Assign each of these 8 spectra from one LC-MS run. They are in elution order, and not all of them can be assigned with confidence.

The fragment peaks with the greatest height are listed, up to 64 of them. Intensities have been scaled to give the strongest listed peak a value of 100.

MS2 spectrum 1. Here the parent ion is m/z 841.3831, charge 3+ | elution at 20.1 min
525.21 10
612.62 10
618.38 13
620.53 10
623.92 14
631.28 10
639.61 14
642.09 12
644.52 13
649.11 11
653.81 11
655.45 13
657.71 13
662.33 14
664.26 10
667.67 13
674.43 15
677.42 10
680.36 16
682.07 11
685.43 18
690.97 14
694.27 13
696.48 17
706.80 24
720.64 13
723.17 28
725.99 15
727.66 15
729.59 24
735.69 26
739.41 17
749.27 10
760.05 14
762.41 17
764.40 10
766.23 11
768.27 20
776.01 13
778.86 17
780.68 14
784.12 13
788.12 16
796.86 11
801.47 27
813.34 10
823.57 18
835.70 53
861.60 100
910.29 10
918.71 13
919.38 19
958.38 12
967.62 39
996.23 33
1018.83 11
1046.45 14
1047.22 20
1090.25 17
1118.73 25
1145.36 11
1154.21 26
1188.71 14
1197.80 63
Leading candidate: KSAGSTGPN(+0.98)GETGAGAETGTGDETGRR (confidence 98%)
Monoisotopic mass: 2521.1277 Da | Intensity explained: 39% | Measured neutral mass: 2521.127 Da | Stretches of unproven order: P8-N9, G10-E11, T12-A14, G15-T18, G19-D22, E23-R27
Assigned peaks:
m/z 618.38: y5+
m/z 653.81: y13++
m/z 768.27: y16++
m/z 861.60: y18++
m/z 967.62: y20++
m/z 996.23: y21++
m/z 1046.45: y22++
m/z 1090.25: y23++
m/z 1118.73: y24++
m/z 1154.21: y25++
m/z 1197.80: y26++
m/z 801.47: b9+
m/z 788.12: b18++
m/z 835.70: parent-H2O+++

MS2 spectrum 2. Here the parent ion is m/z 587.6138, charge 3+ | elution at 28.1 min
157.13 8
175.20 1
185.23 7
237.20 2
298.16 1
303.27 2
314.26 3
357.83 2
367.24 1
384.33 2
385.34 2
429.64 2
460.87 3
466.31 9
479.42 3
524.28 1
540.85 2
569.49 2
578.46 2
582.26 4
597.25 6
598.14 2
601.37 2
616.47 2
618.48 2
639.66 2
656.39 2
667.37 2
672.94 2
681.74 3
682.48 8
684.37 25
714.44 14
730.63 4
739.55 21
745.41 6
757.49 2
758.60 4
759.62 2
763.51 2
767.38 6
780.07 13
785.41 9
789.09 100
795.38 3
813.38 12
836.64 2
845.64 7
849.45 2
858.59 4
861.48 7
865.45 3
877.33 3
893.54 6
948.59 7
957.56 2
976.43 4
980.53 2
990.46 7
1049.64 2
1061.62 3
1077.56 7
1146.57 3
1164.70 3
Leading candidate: ALVDRD(+14.02)TYESMYQR (confidence 35%) / ALVDR(+14.02)DTYESMYQR (confidence 35%) / ALVD(+14.02)RDTYESMYQR (confidence 15%)
Measured neutral mass: 1759.820 Da
Assigned peaks, taking the likeliest candidate:
m/z 466.31: y3+
m/z 597.25: y4+
m/z 813.38: y6+
m/z 976.43: y7+
m/z 681.74: y10++
m/z 739.55: y11++
m/z 789.09: y12++
m/z 845.64: y13++
m/z 185.23: b2+
m/z 785.41: b7+
m/z 948.59: b8+
m/z 1164.70: b10+
m/z 795.38: y6-H2O+
m/z 780.07: y12-H2O++
m/z 384.33: b7-H2O++
m/z 1146.57: b10-H2O+
m/z 157.13: a2+ or y1-H2O+
m/z 684.37: y5+ or b6+
m/z 598.14: y4+ M+1

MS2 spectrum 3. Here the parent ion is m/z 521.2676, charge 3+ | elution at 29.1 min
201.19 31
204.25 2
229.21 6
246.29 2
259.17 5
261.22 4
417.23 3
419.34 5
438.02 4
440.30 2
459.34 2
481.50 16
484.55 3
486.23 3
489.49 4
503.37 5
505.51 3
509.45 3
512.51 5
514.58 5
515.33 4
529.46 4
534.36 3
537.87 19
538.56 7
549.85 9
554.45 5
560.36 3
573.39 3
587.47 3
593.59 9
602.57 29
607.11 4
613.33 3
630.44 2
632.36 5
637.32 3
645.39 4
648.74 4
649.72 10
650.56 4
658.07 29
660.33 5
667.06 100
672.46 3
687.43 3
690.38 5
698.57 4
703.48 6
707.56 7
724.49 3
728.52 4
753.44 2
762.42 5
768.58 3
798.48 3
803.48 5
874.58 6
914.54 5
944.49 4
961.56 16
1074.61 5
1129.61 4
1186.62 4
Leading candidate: DIEEISALRDSQGK as its M+1 isotope (confidence 99%)
Monoisotopic mass: 1559.7791 Da | Intensity explained: 60% | Measured neutral mass: 1560.781 Da (M+1 peak) | Stretches of unproven order: D1-I2, S11-Q12, G13-K14
Assigned peaks:
m/z 204.25: y2+
m/z 419.34: y4+
m/z 534.36: y5+
m/z 690.38: y6+
m/z 803.48: y7+
m/z 874.58: y8+
m/z 961.56: y9+
m/z 481.50: y9++
m/z 1074.61: y10+
m/z 537.87: y10++
m/z 602.57: y11++
m/z 667.06: y12++
m/z 229.21: b2+
m/z 687.43: b6+
m/z 672.46: y6-H2O+
m/z 593.59: y11-H2O++
m/z 658.07: y12-H2O++
m/z 201.19: a2+

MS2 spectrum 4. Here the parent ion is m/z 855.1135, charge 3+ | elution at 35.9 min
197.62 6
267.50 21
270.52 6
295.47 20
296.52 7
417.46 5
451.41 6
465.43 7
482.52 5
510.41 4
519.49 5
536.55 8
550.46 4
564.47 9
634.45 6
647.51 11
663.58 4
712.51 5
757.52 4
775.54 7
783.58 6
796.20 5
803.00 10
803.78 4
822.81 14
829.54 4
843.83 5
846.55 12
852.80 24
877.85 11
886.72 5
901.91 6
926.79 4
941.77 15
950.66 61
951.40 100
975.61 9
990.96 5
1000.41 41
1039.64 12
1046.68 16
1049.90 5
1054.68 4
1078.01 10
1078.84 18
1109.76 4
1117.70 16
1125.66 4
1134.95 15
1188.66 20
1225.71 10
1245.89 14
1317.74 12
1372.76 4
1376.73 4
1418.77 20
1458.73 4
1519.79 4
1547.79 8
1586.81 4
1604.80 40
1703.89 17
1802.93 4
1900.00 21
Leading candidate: FFIGVVPVVGETEAAAEAKHEAYK as its M+1 isotope (confidence 99%)
Monoisotopic mass: 2561.3166 Da | Intensity explained: 58% | Measured neutral mass: 2562.319 Da (M+1 peak) | Stretches of unproven order: E21-K24
Assigned peaks:
m/z 510.41: y4+
m/z 647.51: y5+
m/z 775.54: y6+
m/z 846.55: y7+
m/z 975.61: y8+
m/z 1046.68: y9+
m/z 1117.70: y10+
m/z 1188.66: y11+
m/z 1317.74: y12+
m/z 1418.77: y13+
m/z 1547.79: y14+
m/z 1604.80: y15+
m/z 803.00: y15++
m/z 1703.89: y16+
m/z 852.80: y16++
m/z 1802.93: y17+
m/z 901.91: y17++
m/z 1900.00: y18+
m/z 950.66: y18++
m/z 1000.41: y19++
m/z 1049.90: y20++
m/z 1078.01: y21++
m/z 1134.95: y22++
m/z 465.43: b4+
m/z 564.47: b5+
m/z 663.58: b6+
m/z 1245.89: b12+
m/z 757.52: y6-H2O+
m/z 829.54: y7-NH3+
m/z 1586.81: y15-H2O+
m/z 941.77: y18-H2O++
m/z 1125.66: y22-H2O++

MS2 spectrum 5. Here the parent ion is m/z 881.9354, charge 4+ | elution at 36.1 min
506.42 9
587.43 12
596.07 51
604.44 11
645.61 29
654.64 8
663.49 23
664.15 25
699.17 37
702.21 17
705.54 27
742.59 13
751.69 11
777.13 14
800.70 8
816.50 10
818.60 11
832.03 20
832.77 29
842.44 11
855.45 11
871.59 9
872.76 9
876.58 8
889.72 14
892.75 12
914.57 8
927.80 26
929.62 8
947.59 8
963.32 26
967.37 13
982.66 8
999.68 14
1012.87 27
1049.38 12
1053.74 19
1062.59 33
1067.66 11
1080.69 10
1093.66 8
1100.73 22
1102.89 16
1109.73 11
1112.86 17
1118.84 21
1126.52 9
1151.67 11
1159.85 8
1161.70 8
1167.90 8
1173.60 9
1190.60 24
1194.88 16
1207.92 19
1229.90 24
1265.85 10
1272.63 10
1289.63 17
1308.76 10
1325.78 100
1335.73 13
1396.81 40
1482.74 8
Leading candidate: NM(+15.99)ITGASQADNAVLVVAADDGVAPQTQEHVFLAR (confidence 90%)
Monoisotopic mass: 3523.7365 Da | Intensity explained: 48% | Measured neutral mass: 3523.712 Da | Stretches of unproven order: N1-A6, S7-A12, L14-V15, A18-D19, G21-V22, P24-T26, H29-V30, F31-R34
Assigned peaks:
m/z 506.42: y4+
m/z 742.59: y6+
m/z 871.59: y7+
m/z 999.68: y8+
m/z 1325.78: y11+
m/z 1396.81: y12+
m/z 699.17: y12++
m/z 777.13: y14++
m/z 927.80: y17++
m/z 963.32: y18++
m/z 1012.87: y19++
m/z 1118.84: y21++
m/z 604.44: b6+
m/z 1190.60: b12+
m/z 596.07: b12++
m/z 1289.63: b13+
m/z 929.62: b19++
m/z 587.43: y5-H2O+
m/z 982.66: y8-NH3+
m/z 1308.76: y11-NH3+
m/z 654.64: y11-H2O++
m/z 1173.60: b12-NH3+
m/z 1272.63: b13-NH3+
m/z 1100.73: y9+ or b23++

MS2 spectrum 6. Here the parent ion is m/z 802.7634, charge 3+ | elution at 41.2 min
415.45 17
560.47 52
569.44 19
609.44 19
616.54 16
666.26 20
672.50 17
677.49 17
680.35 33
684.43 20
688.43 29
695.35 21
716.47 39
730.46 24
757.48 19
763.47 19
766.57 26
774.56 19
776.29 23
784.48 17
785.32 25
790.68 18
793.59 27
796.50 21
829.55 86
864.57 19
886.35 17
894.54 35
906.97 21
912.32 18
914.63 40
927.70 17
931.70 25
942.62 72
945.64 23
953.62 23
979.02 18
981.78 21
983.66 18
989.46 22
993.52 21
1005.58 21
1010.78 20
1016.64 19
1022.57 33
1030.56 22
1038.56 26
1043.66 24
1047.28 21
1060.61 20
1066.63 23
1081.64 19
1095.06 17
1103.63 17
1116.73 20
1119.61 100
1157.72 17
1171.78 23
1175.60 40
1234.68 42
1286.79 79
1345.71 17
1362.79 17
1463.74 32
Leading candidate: ERLGLFLITQDPQDVAESVFK as its M+1 isotope (confidence 99%)
Monoisotopic mass: 2404.2638 Da | Intensity explained: 51% | Measured neutral mass: 2405.268 Da (M+1 peak) | Stretches of unproven order: E1-R2, L3-L5, D14-V15, E17-K21
Assigned peaks:
m/z 609.44: y5+
m/z 680.35: y6+
m/z 894.54: y8+
m/z 1022.57: y9+
m/z 1119.61: y10+
m/z 560.47: y10++
m/z 1234.68: y11+
m/z 1362.79: y12+
m/z 1463.74: y13+
m/z 1060.61: y19++
m/z 569.44: b5+
m/z 716.47: b6+
m/z 829.55: b7+
m/z 415.45: b7++
m/z 942.62: b8+
m/z 1043.66: b9+
m/z 1171.78: b10+
m/z 1286.79: b11+
m/z 1005.58: y9-NH3+
m/z 1345.71: y12-NH3+
m/z 688.43: a6+
m/z 914.63: a8+
m/z 796.50: parent-H2O+++

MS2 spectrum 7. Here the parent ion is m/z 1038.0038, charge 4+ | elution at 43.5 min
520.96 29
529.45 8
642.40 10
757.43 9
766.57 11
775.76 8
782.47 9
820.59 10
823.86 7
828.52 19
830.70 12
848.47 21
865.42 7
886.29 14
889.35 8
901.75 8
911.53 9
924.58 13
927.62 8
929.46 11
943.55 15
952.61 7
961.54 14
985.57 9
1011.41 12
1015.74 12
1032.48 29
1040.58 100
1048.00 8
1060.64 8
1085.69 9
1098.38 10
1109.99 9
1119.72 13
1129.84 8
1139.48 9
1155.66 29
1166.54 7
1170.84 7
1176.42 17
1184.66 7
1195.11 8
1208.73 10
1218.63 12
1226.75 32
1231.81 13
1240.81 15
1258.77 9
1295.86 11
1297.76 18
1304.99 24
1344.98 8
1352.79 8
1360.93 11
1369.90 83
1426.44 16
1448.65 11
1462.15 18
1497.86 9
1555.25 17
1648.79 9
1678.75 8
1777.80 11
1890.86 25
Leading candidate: AELSDHEFTSDTDTEVIPHLIEEELAADPDADLLAAVR as its M+1 isotope (confidence 99%)
Monoisotopic mass: 4146.9757 Da | Intensity explained: 61% | Measured neutral mass: 4147.986 Da (M+1 peak) | Stretches of unproven order: A1-E7, T9-S10, D11-D13, T14-E15, P18-L20, L34-R38
Assigned peaks:
m/z 529.45: y5+
m/z 642.40: y6+
m/z 757.43: y7+
m/z 828.52: y8+
m/z 943.55: y9+
m/z 1040.58: y10+
m/z 520.96: y10++
m/z 1155.66: y11+
m/z 1226.75: y12+
m/z 1297.76: y13+
m/z 1129.84: y21++
m/z 1011.41: y28+++
m/z 782.47: b7+
m/z 929.46: b8+
m/z 1448.65: b13+
m/z 1678.75: b15+
m/z 1777.80: b16+
m/z 889.35: b16++
m/z 1890.86: b17+
m/z 1119.72: b20++
m/z 1176.42: b21++
m/z 1240.81: b22++
m/z 1304.99: b23++
m/z 1369.90: b24++
m/z 1426.44: b25++
m/z 1462.15: b26++
m/z 1208.73: y12-H2O+
m/z 1231.81: b22-H2O++

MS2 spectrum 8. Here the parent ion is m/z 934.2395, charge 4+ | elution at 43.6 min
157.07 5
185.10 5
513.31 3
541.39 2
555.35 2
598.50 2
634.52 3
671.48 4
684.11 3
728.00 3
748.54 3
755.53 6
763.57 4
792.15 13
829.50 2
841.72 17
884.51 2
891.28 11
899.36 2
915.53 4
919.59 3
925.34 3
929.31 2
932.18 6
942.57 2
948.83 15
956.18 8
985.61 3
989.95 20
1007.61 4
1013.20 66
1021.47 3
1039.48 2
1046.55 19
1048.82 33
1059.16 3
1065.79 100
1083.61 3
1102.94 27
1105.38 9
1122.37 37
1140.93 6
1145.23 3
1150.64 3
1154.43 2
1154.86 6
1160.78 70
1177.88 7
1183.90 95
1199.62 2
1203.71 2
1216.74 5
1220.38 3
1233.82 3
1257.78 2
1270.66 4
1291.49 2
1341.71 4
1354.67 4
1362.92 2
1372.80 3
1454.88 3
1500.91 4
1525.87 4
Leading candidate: ALAN(+0.98)GLGVATAGRDDAAIAEDVVSEVAAVRDSLPVPSR (confidence 90%)
Monoisotopic mass: 3732.9282 Da | Intensity explained: 46% | Measured neutral mass: 3732.929 Da | Stretches of unproven order: A1-L2, A3-N4, V8-A9, A11-R13, D15-A16, E25-V26, A27-V29, R30-D31, S32-L33, P34-R38
Assigned peaks:
m/z 555.35: y5+
m/z 755.53: y7+
m/z 634.52: y12++
m/z 748.54: y14++
m/z 792.15: y15++
m/z 841.72: y16++
m/z 891.28: y17++
m/z 948.83: y18++
m/z 1013.20: y19++
m/z 1048.82: y20++
m/z 1105.38: y21++
m/z 1140.93: y22++
m/z 1233.82: y24++
m/z 1291.49: y25++
m/z 956.18: y28+++
m/z 989.95: y29+++
m/z 1046.55: y31+++
m/z 1102.94: y33+++
m/z 1122.37: y34+++
m/z 185.10: b2+
m/z 541.39: b6+
m/z 598.50: b7+
m/z 1454.88: b16+
m/z 728.00: b16++
m/z 1525.87: b17+
m/z 763.57: b17++
m/z 1354.67: b29++

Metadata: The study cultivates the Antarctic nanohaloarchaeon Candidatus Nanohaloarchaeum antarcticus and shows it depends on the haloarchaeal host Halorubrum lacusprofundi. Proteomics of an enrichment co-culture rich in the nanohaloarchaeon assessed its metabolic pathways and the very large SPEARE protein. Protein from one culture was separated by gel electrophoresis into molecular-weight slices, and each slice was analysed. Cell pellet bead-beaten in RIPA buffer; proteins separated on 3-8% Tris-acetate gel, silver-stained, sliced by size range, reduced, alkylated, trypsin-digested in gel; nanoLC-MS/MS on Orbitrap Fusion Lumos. Conditions of this sample: run type: fraction series; organism: Candidatus Nanohaloarchaeum antarcticus with Halorubrum lacusprofundi (enrichment co-culture); material: cells (whole cell protein extract); extract: SDS-PAGE gel slice, in-gel trypsin digest; fraction: gel slice 52-95 kDa. Digestion protease: trypsin. Instrument for these spectra: Orbitrap Fusion Lumos. The fragment scans are low resolution (about ±0.5 m/z).